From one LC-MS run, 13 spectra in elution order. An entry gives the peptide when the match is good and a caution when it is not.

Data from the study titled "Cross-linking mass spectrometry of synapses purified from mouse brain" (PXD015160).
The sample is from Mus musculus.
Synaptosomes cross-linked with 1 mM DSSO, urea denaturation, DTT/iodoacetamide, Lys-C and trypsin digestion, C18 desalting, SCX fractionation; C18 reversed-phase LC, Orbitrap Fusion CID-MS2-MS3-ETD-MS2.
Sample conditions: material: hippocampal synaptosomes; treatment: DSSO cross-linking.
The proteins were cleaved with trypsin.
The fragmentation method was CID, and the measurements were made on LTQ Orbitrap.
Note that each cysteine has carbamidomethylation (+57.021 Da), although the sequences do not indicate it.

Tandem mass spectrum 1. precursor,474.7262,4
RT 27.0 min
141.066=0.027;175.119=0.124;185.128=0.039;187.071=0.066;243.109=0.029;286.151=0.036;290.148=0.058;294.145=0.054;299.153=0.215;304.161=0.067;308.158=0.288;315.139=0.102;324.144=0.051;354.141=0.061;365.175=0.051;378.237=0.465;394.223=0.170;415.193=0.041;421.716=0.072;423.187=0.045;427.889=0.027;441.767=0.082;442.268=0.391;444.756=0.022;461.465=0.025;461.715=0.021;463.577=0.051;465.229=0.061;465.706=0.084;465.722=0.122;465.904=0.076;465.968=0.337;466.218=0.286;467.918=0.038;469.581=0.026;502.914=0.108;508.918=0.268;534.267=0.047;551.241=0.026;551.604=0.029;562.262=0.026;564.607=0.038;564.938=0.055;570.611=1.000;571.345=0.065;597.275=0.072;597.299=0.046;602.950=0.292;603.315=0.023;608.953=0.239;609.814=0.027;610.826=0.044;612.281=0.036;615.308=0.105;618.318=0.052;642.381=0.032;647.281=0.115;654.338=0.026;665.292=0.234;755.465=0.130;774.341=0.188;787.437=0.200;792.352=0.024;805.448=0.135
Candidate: no peptide assigned

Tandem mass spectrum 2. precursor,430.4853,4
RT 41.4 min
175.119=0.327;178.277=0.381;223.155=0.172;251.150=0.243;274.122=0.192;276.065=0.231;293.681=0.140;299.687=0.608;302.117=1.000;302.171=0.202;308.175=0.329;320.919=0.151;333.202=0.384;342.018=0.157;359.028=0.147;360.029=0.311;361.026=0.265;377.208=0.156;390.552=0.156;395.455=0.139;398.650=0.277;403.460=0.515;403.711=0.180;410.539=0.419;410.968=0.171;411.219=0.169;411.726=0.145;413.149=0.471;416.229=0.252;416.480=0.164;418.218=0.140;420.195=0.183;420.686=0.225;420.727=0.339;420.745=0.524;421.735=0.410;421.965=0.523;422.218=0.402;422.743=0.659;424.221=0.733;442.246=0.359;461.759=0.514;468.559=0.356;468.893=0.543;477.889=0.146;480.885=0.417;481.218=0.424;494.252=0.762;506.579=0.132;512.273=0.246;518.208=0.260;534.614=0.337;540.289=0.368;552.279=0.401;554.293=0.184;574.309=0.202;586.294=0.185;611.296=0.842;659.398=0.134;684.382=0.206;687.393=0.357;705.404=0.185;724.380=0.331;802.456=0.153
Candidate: none found

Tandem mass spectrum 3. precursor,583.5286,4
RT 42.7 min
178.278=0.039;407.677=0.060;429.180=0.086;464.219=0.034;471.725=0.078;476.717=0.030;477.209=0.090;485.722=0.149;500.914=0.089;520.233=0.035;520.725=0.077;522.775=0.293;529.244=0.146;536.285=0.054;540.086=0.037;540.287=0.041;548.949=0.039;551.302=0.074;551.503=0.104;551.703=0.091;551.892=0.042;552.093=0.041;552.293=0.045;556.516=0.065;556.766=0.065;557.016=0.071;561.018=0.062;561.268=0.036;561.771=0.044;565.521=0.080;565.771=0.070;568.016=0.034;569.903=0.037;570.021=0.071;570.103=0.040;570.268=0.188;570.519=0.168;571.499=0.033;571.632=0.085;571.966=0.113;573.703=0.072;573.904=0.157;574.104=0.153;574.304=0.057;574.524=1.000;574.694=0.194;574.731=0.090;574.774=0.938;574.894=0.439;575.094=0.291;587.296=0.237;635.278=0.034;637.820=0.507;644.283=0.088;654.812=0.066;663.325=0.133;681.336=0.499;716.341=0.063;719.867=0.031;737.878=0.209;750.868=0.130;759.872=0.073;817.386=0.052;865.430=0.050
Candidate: LYVIGGWTPQMDLPDEEPDR (very low, 35%) / another sequence or form (medium, 65%)
Labelled peaks: y7++ = 429.18, y8-H2O++ = 476.72, y8-NH3++ = 477.21, y8++ = 485.72

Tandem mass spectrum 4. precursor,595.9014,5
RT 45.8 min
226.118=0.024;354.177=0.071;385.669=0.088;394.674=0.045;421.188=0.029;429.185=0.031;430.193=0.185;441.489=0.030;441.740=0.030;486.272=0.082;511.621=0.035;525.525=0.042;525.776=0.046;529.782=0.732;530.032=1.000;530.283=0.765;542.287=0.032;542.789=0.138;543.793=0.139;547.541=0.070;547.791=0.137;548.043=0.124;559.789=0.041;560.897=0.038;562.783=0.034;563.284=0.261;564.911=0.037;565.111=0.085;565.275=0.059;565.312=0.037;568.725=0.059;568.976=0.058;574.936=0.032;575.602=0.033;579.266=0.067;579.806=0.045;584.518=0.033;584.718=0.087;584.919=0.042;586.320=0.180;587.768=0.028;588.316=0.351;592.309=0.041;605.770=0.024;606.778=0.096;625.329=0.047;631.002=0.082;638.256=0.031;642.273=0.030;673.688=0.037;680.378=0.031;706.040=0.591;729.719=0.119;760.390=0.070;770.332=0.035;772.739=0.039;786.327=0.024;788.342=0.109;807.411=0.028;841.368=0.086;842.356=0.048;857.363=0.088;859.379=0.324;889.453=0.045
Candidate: no reliable match

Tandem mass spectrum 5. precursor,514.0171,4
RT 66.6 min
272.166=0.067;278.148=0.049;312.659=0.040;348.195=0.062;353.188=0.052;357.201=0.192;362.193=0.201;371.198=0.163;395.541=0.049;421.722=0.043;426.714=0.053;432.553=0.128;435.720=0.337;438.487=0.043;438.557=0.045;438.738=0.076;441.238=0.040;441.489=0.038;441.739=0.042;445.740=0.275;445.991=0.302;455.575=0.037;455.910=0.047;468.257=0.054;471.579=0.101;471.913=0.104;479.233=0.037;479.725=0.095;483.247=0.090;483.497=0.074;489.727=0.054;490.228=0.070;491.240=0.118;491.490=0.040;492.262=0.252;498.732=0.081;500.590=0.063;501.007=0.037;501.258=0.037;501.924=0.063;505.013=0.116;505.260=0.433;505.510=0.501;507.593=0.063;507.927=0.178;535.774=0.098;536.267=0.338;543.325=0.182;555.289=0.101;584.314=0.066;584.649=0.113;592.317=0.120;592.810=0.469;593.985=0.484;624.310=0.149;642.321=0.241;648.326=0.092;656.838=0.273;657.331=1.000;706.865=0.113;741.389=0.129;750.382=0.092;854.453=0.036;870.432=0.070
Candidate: no reliable match

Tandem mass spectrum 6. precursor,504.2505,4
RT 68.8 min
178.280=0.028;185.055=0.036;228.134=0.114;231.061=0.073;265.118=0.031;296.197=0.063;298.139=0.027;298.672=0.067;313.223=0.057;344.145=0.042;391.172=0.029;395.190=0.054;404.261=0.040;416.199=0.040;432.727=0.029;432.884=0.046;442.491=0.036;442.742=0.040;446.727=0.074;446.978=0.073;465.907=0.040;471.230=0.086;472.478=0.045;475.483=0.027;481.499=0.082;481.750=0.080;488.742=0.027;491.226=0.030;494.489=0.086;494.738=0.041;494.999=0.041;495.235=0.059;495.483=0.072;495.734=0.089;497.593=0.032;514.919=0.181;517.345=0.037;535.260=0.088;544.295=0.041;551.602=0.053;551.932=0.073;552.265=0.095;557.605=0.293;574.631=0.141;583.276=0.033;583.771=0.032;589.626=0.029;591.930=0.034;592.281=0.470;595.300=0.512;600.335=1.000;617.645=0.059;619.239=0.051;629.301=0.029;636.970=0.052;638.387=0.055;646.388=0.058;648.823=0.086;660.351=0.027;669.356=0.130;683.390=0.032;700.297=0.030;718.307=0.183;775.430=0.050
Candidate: no confident match

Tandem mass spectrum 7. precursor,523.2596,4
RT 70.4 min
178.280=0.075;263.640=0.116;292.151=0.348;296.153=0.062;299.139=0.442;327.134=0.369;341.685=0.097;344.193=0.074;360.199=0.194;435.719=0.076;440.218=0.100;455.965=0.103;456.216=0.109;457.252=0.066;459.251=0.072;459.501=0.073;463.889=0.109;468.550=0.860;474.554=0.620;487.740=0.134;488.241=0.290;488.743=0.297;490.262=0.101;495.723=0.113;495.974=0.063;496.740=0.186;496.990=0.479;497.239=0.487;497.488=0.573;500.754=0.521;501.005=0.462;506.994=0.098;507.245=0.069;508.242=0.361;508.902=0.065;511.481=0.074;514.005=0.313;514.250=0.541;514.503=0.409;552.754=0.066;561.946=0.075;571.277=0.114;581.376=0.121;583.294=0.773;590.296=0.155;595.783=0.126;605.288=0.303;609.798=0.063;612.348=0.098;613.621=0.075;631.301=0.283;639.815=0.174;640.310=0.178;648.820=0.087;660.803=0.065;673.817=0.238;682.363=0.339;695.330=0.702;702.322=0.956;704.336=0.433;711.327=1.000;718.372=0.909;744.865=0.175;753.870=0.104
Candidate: unknown

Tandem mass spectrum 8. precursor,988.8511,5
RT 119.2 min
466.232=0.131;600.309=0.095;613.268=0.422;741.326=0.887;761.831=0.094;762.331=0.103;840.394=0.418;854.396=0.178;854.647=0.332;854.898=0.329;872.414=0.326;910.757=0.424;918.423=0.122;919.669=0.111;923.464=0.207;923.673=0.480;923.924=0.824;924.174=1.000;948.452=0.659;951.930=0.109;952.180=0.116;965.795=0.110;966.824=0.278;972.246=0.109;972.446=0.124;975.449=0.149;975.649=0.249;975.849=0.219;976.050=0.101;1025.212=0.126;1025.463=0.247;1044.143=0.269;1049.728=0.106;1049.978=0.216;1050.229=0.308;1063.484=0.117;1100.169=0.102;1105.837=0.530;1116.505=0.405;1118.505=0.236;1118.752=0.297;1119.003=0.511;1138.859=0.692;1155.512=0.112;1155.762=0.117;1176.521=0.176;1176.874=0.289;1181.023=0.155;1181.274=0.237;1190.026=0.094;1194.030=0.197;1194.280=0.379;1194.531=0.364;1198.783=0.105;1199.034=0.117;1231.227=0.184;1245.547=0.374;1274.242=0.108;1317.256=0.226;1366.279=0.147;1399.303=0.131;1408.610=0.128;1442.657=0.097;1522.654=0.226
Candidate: no peptide assigned

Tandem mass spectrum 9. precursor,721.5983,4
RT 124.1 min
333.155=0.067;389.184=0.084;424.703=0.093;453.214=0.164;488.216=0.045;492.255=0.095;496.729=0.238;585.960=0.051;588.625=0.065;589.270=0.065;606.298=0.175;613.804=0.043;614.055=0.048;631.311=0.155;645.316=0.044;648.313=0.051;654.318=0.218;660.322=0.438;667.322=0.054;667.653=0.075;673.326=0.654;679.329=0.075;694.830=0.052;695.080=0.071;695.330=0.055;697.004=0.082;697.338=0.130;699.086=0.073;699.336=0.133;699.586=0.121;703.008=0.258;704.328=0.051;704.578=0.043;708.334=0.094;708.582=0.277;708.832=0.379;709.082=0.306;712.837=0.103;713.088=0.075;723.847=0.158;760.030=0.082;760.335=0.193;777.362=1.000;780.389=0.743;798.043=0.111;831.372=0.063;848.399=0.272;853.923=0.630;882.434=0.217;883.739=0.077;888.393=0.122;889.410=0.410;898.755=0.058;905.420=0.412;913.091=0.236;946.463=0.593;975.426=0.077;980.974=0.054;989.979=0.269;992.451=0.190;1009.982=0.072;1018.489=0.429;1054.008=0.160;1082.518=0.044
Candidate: unidentified

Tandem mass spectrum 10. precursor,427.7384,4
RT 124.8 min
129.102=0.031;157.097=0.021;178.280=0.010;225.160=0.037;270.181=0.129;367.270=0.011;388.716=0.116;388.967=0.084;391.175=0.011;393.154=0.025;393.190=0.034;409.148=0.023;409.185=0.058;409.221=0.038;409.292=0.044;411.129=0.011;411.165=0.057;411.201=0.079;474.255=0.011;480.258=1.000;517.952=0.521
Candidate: unidentified

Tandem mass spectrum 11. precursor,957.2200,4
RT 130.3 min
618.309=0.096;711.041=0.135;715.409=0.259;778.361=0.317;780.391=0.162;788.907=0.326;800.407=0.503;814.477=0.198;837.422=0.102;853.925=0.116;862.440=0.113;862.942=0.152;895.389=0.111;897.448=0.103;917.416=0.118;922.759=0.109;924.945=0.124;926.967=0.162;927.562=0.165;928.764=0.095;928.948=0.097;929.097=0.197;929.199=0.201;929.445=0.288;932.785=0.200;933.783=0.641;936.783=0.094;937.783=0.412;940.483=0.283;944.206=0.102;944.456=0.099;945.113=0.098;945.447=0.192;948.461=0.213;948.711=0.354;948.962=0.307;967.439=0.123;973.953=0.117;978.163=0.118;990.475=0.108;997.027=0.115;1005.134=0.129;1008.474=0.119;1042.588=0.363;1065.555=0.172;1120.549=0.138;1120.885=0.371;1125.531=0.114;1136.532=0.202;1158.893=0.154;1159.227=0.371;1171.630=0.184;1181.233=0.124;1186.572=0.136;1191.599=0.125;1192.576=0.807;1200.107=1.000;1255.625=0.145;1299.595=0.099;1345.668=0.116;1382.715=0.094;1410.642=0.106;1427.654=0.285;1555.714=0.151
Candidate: LHTNGNQELQYQPGDHLGVFPGNHEDLVNALIER as its M+1 isotope (fairly high, 90%)
Labelled peaks: y6+ = 715.41, y14-NH3++ = 780.39, y14++ = 788.91, y22+++ = 800.41, y7+ = 814.48, y15-NH3++ = 853.93, y15++ = 862.44, y15++ isotope = 862.94, y24+++ = 897.45, y8+ = 927.56, y17++ = 940.48, y18++ = 997.03, y9+ = 1042.59, y19++ = 1065.56, y30+++ = 1120.55, y30+++ isotope = 1120.89, y10+ = 1171.63, y22-NH3++ = 1191.60, y22++ = 1200.11, y23-NH3++ = 1255.63, y24++ = 1345.67

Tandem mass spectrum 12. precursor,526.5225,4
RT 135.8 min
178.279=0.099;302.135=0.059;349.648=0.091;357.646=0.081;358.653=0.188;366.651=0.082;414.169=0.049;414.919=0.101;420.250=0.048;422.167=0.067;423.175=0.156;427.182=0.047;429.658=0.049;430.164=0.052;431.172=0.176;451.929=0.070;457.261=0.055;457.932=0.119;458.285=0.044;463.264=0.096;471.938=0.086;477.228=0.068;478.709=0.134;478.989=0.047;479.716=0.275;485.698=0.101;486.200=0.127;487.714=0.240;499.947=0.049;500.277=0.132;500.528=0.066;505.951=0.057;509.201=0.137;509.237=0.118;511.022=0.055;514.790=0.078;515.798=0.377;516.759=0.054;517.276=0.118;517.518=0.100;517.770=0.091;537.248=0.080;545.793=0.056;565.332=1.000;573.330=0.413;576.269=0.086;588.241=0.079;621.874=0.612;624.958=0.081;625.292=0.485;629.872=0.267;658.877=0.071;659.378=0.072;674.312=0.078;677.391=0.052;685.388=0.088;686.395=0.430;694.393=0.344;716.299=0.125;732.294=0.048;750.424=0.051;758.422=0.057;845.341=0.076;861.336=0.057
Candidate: unknown

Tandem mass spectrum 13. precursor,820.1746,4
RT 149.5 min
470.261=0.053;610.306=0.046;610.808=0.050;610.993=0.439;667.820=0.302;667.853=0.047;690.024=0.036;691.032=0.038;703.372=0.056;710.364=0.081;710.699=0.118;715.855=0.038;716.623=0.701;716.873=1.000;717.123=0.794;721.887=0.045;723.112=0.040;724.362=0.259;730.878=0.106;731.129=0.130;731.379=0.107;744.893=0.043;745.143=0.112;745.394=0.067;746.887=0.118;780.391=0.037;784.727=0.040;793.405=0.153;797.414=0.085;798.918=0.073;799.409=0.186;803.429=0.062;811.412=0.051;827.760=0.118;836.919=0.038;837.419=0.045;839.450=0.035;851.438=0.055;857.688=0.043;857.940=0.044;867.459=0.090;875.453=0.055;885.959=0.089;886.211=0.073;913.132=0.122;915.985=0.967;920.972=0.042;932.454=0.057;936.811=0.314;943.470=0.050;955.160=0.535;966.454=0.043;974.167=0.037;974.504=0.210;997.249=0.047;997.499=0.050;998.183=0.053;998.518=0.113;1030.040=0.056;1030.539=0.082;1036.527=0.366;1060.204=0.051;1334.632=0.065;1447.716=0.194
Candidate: unidentified